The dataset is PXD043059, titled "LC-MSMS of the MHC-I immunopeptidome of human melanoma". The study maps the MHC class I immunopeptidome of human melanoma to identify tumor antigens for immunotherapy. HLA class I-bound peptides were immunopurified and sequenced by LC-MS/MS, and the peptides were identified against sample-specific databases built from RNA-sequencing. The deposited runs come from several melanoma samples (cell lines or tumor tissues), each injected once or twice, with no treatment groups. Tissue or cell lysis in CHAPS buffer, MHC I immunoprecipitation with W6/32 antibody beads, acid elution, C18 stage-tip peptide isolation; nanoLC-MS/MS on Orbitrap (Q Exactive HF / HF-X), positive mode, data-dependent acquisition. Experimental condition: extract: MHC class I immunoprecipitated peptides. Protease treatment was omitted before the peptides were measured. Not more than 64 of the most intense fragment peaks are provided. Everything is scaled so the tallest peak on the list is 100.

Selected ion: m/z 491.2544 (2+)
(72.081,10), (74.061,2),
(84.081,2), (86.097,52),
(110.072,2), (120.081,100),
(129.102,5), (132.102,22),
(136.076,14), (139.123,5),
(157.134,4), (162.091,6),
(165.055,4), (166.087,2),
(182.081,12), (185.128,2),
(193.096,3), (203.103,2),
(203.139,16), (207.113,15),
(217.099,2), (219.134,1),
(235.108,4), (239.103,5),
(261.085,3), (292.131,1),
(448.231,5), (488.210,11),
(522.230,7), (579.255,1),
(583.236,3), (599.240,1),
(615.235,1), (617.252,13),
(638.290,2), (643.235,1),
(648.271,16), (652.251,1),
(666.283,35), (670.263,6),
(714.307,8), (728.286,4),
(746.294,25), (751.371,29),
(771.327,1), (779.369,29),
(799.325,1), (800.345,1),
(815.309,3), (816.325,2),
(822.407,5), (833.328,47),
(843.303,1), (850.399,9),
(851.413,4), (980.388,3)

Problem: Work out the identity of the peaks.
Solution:
- 86.10: L/I immonium
- 132.10: y1
- 136.08: Y immonium
- 185.13: y2-18
- 203.14: y2
- 522.23: b4
- 579.26: b5
- 638.29: a6
- 648.27: b6-18
- 666.28: b6
- 751.37: a7
- 779.37: b7
- 822.41: a8
- 850.40: b8

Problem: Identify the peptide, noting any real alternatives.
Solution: RYSDGSIAL [confident, 99%]

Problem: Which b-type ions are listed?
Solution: b4, b5, b6, b7 and b8.